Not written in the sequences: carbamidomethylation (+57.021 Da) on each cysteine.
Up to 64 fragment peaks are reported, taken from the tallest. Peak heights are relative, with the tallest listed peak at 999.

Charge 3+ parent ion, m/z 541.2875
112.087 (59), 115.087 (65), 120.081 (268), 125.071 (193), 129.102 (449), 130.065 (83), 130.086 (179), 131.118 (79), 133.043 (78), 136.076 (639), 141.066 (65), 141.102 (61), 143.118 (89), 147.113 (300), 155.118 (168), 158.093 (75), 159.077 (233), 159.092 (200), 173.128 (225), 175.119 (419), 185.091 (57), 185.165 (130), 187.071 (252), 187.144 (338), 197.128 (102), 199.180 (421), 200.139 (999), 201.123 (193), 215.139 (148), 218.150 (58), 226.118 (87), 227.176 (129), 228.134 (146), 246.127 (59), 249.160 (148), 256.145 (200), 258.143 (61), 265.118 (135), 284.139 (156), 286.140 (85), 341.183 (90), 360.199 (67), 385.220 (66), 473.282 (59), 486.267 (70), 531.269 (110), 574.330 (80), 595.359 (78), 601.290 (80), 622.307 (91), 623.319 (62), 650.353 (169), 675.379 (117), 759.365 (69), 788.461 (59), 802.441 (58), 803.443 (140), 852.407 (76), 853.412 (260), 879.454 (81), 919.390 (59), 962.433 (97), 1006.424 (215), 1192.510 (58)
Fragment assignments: 147.113 y1, 650.353 y5, 187.071 b2, 286.140 b3, 129.102 y1-H2O, 130.086 y1-NH3, 159.077 a2, 258.143 a3, 136.076 imm(Y)
Possible identities:
  DAVITSNGTLPDKYK, 0.90
Modified residues: none
Calculated mass: 1620.8359 Da
Mass error: +2.9 ppm
Matched intensity: 23%
Cleavages seen: 4 of 14
From protein: Alpha-aminoadipic semialdehyde synthase, mitochondrial (AASS, Q9UDR5)
Order not shown by the fragments: D1-A2, I4-L10, P11-Y14

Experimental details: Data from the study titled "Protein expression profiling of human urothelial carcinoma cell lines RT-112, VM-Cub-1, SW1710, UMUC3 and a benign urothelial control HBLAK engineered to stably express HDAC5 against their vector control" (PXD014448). The sample originates from Homo sapiens. Sample conditions: strain: HBLAK; material: cultured cells; genotype: empty vector control; health: benign urothelial; medium: CnT-Prime epithelial culture medium. Digestion protease: trypsin. The peptide ions were fragmented by HCD; the mass spectrometer was Q Exactive.